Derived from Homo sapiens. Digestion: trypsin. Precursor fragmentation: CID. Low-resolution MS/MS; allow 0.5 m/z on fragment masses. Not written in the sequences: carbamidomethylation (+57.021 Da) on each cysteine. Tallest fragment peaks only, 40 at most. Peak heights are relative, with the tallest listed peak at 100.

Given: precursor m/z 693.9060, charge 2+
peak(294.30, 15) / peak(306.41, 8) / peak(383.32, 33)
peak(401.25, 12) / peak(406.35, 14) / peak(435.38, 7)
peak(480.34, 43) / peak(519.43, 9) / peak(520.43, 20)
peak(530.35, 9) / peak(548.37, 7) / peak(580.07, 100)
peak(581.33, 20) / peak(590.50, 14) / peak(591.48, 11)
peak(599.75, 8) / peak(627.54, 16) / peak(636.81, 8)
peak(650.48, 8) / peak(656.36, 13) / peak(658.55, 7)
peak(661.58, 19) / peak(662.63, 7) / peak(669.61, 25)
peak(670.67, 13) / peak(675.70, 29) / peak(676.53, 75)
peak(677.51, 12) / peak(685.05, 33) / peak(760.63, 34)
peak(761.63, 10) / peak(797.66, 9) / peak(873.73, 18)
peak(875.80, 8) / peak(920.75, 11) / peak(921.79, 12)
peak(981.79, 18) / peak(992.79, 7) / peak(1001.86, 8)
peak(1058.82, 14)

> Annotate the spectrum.
406.35: y4
519.43: y5
590.50: y6
661.58: y7
760.63: y8
873.73: y9
1001.86: y10
1058.82: y11
627.54: b7
797.66: b9
981.79: b11
685.05: p-H2O^2
662.63: y7 isotope
761.63: y8 isotope

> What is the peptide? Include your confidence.
GGLTGQIVAALSTAK
Confidence: 0.99
Alternatives: nothing close

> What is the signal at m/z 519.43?
m/z 519.43 = y5; the last 5 residues (LSTAK), charge 1+.

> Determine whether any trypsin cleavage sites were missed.
None.